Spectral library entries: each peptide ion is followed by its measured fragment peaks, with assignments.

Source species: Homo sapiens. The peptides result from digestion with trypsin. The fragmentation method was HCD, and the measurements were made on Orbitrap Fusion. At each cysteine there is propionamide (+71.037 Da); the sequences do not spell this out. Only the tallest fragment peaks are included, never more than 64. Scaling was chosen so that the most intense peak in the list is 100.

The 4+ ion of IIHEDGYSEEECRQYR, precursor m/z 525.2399
147.045(8) 147.113(15) 166.062(6) 173.055(6)(int. DG) 175.120(18)(y1) 178.135(7)
189.087(17)(int. SE-28) 190.843(5) 191.422(5) 199.181(8)(a2) 217.082(13)(int. SE) 249.174(6)
251.151(7)(int. IH) 267.110(9)(int. HE) 288.204(11) 315.398(7) 341.808(7) 364.235(7)(b3)
391.694(7) 398.696(14)(y5^2+) 400.701(21) 439.158(8)(int. HEDG) 463.219(14)(y6^2+) 518.607(9)
527.740(37)(y7^2+) 583.756(15)(y8-17^2+) 592.264(28)(y8^2+) 624.592(11)(y14^3+) 627.274(10)(y9-17^2+) 635.777(100)(y9^2+)
665.332(23)(b6) 717.312(13)(y10^2+) 723.881(10) 779.357(9)(y5-17) 803.336(10)(y12^2+) 1079.541(11)
1228.145(11) 1619.062(12)
Conf.: 0.99

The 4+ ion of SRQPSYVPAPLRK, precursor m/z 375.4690
110.072(12) 112.087(4)(imm. R-17) 112.499(3) 115.087(3) 119.049(4) 120.081(6)
129.103(18)(y1-18) 130.087(4)(y1-17) 136.076(100)(imm. Y) 139.087(3) 141.103(74)(int. PA-28) 147.113(5)(y1)
157.098(6)(int. PS-28) 157.109(3) 169.098(45)(int. PA) 169.135(4)(int. VP-28) 175.120(11) 185.093(4)(int. PS)
197.130(4)(int. VP) 223.108(12)(int. SY-28) 227.115(26)(b2-17) 235.145(27) 244.141(37)(b2) 251.102(5)(int. SY)
255.642(4) 257.180(7)(y4^2+) 261.167(4) 286.189(3)(y2-17) 287.008(9) 289.005(7)
341.225(9)(y6^2+) 344.205(10)(y9^3+) 357.071(8) 359.066(15) 367.246(6)(int. PLR) 372.201(56)(b3)
385.257(25) 416.299(9)(y3) 447.226(5)(int. PSYV) 456.294(10) 485.872(3) 496.332(7)
513.352(93)(y4) 521.248(4) 538.276(8)(b5-18) 539.263(6)(b5-17) 546.050(4) 553.351(15)
556.287(7)(b5) 584.390(22)(y5) 633.306(3) 674.317(7) 681.439(37)(y6) 691.353(9)(a6)
701.336(6)(b6-18) 702.326(11)(b6-17) 719.346(15)(b6) 929.457(4) 1100.652(3)
Conf.: 0.99